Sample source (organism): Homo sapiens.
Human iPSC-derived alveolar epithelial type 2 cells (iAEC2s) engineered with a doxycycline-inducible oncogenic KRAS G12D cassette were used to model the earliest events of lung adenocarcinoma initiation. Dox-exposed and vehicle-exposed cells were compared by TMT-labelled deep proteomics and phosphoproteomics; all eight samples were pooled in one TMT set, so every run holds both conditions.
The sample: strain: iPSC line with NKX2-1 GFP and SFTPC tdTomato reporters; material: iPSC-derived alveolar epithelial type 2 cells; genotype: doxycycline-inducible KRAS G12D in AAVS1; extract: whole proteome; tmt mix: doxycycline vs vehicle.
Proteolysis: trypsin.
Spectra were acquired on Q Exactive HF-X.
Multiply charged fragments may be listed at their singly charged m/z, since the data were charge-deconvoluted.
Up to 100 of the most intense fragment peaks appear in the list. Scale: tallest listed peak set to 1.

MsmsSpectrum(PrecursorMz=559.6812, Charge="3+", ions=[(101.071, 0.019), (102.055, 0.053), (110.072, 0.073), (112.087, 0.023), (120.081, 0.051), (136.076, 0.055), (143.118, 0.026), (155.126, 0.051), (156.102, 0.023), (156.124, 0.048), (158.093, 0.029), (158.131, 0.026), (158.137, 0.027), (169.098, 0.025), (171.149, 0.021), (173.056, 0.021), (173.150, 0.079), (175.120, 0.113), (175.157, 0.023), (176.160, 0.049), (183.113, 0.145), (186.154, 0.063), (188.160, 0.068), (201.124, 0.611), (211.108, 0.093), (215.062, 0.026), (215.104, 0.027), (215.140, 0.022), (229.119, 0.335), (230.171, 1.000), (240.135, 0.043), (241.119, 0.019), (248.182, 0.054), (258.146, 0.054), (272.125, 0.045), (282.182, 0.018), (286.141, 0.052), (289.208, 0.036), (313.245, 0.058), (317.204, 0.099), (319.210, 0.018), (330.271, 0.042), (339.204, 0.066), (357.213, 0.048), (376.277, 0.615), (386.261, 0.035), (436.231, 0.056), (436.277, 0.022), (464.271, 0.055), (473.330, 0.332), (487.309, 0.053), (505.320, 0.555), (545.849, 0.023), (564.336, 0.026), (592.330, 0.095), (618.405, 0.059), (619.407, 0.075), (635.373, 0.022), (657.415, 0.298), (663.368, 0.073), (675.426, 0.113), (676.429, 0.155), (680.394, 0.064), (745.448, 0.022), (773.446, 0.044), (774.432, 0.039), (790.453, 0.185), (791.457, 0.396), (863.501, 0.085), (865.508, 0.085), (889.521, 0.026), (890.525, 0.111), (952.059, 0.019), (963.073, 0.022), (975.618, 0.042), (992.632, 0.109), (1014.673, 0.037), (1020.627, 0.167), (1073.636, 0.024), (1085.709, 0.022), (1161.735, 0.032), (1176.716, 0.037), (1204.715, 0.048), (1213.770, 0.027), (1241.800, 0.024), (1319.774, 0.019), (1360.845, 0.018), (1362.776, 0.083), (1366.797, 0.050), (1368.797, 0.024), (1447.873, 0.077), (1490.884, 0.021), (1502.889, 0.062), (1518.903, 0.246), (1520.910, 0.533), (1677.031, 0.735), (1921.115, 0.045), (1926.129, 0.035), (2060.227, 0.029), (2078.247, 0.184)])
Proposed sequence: (tmt)-SFQAK(tmt)PSPK(tmt) (0.99)
Modified residues: a TMT 6/10/11-plex tag on the N-terminus, a TMT 6/10/11-plex tag on K5 and a TMT 6/10/11-plex tag on K9 | Elemental formula: C69[13C]12H132N15[15N]3O19 | Calculated mass: 1676.0230 Da | Backbone bonds with an ion: 7 of 8 | Source protein: Protein NDNF (NDNF, Q8TB73) | Observed mass: 1676.022 Da | Residues the ladder does not order: P6-S7
Peak identities: 376.277: y1, 473.330: y2, 657.415: y4, 1014.673: y5, 1085.709: y6, 1213.770: y7, 1360.845: y8, 317.204: b1, 464.271: b2, 592.330: b3, 663.368: b4, 1020.627: b5, 1204.715: b7, 289.208: a1, 436.277: a2, 564.336: a3, 635.373: a4, 992.632: a5, 1176.716: a7, 1677.031: prec, 101.071: immonium Q, 120.081: immonium F, 230.171: whole tag